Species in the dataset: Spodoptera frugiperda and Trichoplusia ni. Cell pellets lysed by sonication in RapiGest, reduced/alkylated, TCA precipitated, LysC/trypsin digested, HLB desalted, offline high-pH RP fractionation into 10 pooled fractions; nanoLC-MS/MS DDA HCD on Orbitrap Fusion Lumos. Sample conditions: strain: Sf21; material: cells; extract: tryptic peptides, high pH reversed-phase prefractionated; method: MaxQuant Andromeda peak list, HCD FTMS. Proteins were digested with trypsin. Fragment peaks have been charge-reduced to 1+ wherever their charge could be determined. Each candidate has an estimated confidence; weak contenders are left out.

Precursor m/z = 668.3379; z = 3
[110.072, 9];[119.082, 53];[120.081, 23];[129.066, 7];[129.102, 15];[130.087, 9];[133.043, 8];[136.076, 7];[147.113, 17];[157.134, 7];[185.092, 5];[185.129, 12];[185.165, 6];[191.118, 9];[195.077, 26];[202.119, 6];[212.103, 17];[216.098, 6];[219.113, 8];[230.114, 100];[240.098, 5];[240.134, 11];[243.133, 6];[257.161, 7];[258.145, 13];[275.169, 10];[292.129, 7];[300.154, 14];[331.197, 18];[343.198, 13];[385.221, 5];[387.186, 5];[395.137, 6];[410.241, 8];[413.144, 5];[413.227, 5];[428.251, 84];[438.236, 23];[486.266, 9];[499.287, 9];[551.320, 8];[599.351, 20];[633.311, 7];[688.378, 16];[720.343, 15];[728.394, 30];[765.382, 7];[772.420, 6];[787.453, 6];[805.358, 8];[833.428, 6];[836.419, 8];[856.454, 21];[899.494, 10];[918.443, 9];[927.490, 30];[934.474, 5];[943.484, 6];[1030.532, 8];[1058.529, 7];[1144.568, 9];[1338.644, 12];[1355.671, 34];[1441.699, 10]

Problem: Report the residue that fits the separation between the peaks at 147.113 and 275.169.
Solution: Subtraction gives 128.056, which matches the residue mass of glutamine (Q) (128.059).

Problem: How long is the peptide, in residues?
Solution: Number of residues: 17.

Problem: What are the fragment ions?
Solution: y(1) at 147.113; y(2) at 275.169; y(3) at 438.236; y(4) at 551.320; y(5) at 688.378; y(6) at 787.453; y(8) at 1030.532; y(9) at 1144.568; y(11) at 1355.671; b(2) at 230.114; b(3) at 343.198; y(1)-H2O at 129.102; y(1)-NH3 at 130.087; y(2)-H2O at 257.161; y(2)-NH3 at 258.145; y(11)-NH3 at 1338.644; b(2)-H2O at 212.103; a(2) at 202.119; immonium H at 110.072; immonium F at 120.081; immonium Y at 136.076

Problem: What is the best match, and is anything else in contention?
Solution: TQIAFSPNNNEVHIYQK
ID confidence: secure
Alternatives: none

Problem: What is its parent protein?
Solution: Actin-related protein 2/3 complex subunit (arpc40, H9CTT0, Spodoptera frugiperda), residues 24 to 40 (not unique: other genes encoding it, 2).